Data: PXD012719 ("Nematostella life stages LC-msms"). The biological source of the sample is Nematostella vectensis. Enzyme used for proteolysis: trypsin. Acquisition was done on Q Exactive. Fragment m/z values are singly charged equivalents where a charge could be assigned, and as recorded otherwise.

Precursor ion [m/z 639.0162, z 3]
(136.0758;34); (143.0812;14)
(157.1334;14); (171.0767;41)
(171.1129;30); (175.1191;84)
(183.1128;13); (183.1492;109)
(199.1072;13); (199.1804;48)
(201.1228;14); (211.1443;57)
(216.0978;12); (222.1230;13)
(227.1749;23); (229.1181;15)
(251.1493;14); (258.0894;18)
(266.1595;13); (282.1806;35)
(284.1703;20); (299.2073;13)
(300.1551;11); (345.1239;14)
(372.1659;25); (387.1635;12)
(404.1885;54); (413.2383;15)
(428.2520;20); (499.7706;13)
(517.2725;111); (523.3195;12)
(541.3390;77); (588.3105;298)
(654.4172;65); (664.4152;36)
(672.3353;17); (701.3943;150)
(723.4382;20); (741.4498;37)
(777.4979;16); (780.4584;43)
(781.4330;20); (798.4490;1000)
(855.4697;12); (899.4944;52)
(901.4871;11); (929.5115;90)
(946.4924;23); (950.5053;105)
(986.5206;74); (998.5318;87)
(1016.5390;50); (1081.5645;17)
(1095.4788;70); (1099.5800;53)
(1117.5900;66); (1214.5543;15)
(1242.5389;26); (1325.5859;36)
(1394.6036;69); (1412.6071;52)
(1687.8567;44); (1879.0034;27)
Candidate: KAVEILSGMSTPLALNDR
Est. probability: 99%
Could also be: none
Elemental formula: C82H143N23O27S
Theoretical neutral mass: 1914.0244 Da
Explained intensity: 78%
Bonds covered: 13 of 17
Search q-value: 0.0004
From protein: T-complex protein 1 subunit delta (NEMVEDRAFT_v1g176357, A7T288)
Observed mass: 1914.027 Da
Residues whose order the peaks leave open: K1-V3, G8-M9, N16-D17
Marked peaks: 171.1129 internal-AV, 175.1191 y1, 183.1128 b2-NH3, 183.1492 internal-PL-CO, 199.1072 internal-TP, 199.1804 internal-IL-CO, 201.1228 internal-LS, 211.1443 internal-PL, 227.1749 internal-IL, 229.1181 internal-VE, 282.1806 b3-NH3, 299.2073 b3, 300.1551 internal-AVE, 387.1635 y3-NH3, 404.1885 y3, 413.2383 internal-AVEI, 428.2520 b4, 499.7706 b10-H2O(2+), 517.2725 y4, 523.3195 b5-H2O, 541.3390 b5, 588.3105 y5, 654.4172 b6, 701.3943 y6, 723.4382 b7-H2O, 741.4498 b7, 780.4584 b8-H2O, 798.4490 y7, 899.4944 y8, 929.5115 b9, 986.5206 y9, 998.5318 b10-H2O, 1016.5390 b10, 1099.5800 b11-H2O, 1117.5900 b11